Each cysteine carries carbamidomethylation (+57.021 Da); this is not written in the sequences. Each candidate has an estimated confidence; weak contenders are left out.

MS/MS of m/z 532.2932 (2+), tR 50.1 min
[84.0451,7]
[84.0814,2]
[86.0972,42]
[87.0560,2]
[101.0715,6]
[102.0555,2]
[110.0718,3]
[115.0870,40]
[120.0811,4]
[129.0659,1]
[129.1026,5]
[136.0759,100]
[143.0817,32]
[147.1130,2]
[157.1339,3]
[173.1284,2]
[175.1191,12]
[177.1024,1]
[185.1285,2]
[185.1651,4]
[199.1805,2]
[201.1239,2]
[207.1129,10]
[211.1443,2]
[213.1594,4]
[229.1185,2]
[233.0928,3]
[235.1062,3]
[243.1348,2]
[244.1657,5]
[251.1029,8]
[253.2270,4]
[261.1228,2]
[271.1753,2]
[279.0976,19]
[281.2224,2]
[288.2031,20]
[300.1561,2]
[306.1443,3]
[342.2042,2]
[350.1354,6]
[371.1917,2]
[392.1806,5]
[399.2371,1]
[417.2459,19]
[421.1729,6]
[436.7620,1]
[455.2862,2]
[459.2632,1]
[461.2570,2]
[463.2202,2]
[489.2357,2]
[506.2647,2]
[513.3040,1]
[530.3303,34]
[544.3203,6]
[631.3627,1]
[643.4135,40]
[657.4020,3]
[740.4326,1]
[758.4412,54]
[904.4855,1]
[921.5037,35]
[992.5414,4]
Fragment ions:
| m/z | ion |
|---|---|
| 84.05 | immonium E-H2O |
| 86.10 | immonium L/I |
| 102.06 | immonium E |
| 115.09 | a2 |
| 136.08 | immonium Y |
| 143.08 | b2 |
| 175.12 | y1 |
| 201.12 | int DL-CO |
| 207.11 | int AY-CO |
| 229.12 | int DL |
| 235.11 | int AY |
| 243.13 | int LE |
| 251.10 | int YD-CO |
| 271.18 | y2-NH3 |
| 279.10 | int YD |
| 288.20 | y2 |
| 306.14 | b3 |
| 342.20 | int DLL |
| 350.14 | int AYD |
| 392.18 | int YDL |
| 399.24 | y3-H2O |
| 417.25 | y3 |
| 421.17 | b4 |
| 461.26 | y7++ |
| 463.22 | int AYDL |
| 513.30 | y4-NH3 |
| 530.33 | y4 |
| 643.41 | y5 |
| 740.43 | y6-H2O |
| 758.44 | y6 |
| 904.49 | y7-NH3 |
| 921.50 | y7 |
| 992.54 | y8 |
Assignment: AAYDLLELR [secure]
Chemical formula: C48H78N12O15 | Monoisotopic mass: 1062.5710 Da | Precursor mass error: +0.8 ppm | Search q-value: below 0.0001 | Protein's organism: Photorhabdus laumondii | Residues whose order the peaks leave open: none

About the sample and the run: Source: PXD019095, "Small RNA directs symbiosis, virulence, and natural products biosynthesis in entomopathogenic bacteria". Sample from Photorhabdus laumondii. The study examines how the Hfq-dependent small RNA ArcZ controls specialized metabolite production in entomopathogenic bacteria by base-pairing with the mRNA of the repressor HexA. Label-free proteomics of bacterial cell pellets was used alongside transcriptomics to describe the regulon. The peptides result from digestion with trypsin. Acquisition instrument: Q Exactive.